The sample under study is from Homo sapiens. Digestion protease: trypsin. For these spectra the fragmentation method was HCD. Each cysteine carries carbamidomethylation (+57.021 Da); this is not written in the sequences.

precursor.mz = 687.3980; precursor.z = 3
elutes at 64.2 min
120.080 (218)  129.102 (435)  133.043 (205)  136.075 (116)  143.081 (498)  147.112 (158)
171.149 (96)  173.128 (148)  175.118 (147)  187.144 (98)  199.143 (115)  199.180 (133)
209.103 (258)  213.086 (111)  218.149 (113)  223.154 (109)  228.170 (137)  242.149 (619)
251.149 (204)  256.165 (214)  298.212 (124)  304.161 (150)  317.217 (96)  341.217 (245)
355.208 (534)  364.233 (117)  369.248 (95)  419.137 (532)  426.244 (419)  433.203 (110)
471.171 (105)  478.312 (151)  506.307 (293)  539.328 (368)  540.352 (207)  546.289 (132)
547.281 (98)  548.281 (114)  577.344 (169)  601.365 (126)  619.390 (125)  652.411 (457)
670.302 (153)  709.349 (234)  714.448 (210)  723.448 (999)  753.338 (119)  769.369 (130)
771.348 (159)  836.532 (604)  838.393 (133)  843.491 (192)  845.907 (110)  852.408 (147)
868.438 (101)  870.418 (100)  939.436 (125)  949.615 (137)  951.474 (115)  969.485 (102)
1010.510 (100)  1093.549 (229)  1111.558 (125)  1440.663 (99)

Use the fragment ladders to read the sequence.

Precursor m/z = 687.3980, charge = 3+, neutral mass = 2059.172 Da.

Here is the y series, read from the C-terminus and starting from water plus a proton (19.018):
y1 147.112: +128.094 = K
y2 218.149: +71.037 = A
y3 355.208: +137.059 = H
y4 426.244: +71.036 = A
y5 539.328: +113.084 = L/I
y6 652.411: +113.083 = L/I
y7 723.448: +71.037 = A
y8 836.532: +113.084 = L/I
y9 949.615: +113.083 = L/I
Final y -> MH+: 1110.56 = a gap (residues unknown)

The b series goes from the N-terminus, and its starting value is a proton (1.007):
b? 143.081: +142.074 = tentatively A + A
b? 242.149: +99.068 = V
b? 341.217: +99.068 = V
b? 540.352: +199.135 = perhaps A + K (order unknown)
b? 1010.510: +470.158 = a gap (residues unknown)
b? 1111.558: +101.048 = T

So far the sequence reads {142.074}VV{199.135}{470.158}TLLALLAHAK, with masses in place of the unread parts. Each L may be isoleucine.

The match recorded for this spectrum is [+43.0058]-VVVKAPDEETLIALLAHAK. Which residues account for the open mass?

142.074 = [+43.0058]-V (calculated 142.074)
199.135 = KA (calculated 199.132)
470.158 = PDEE (calculated 470.165)
Calculated mass 2059.168 Da; observed 2059.172 Da.

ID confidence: very high, 99%
Peak assignments:
  129.102 y1-H2O
  143.081 b1
  147.112 y1
  171.149 internal-VV-CO
  199.143 internal-VV
  209.103 internal-AH
  213.086 internal-PD
  218.149 y2
  228.170 internal-VK
  242.149 b2
  298.212 internal-LIA
  341.217 b3
  355.208 y3
  369.248 internal-ALLA
  426.244 y4
  471.171 internal-PDEE
  539.328 y5
  540.352 b5
  547.281 b10-H2O++
  619.390 b6-H2O
  652.411 y6
  723.448 y7
  836.532 y8
  949.615 y9
  1010.510 b9
  1093.549 b10-H2O
  1111.558 b10